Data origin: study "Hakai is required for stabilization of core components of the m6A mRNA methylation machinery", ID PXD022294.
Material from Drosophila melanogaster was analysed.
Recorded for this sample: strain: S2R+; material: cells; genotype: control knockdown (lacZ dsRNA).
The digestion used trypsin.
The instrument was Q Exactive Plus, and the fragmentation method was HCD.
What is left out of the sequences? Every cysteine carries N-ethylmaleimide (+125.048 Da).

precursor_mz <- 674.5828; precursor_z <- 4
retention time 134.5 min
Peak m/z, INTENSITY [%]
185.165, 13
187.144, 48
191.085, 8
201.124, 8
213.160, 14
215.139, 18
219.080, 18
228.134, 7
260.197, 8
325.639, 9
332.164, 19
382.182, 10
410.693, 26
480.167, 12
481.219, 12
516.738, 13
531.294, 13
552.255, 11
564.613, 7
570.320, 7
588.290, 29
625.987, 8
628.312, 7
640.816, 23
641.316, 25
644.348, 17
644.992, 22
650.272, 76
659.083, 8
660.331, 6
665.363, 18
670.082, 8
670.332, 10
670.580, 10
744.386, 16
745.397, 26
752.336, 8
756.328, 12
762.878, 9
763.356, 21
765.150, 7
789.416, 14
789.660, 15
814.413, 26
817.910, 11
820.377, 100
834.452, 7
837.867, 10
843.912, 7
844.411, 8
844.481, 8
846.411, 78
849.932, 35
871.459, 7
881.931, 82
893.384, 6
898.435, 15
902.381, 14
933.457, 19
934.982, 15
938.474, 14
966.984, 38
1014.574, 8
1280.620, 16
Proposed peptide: HGGCLGLGLAGM[Oxidation]GTHRQDLYEQLK
Confidence: good, 90%
Close rivals: none in contention
Elemental formula: C115H183N35O36S2; Precursor mass error: +0.5 ppm; Intensity explained: 58%; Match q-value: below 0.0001; Species: Drosophila melanogaster; Measured neutral mass: 2694.302 Da; Residues the ladder does not order: H1-C4, L5-G6, G13-Q22, L23-K24
Peaks accounted for: 820.377 -> b8; 881.931 -> y15(2+); 846.411 -> y14(2+); 650.272 -> b6; 966.984 -> y17(2+); 849.932 -> y15-64(2+); 588.290 -> y15(3+); 410.693 -> b8(2+); 814.413 -> y14-64(2+); 644.992 -> y17(3+); 763.356 -> b7; 933.457 -> b9; 744.386 -> y12(2+); 934.982 -> y17-64(2+); 938.474 -> y16(2+); 480.167 -> b4; 817.910 -> y13(2+); 670.332 -> p-17(4+); 670.580 -> p-17(4+) M+1; 382.182 -> b7(2+); 325.639 -> b6(2+); 625.987 -> y16(3+); 670.082 -> p-18(4+); 260.197 -> y2; 228.134 -> int(GLG); 564.613 -> y14(3+)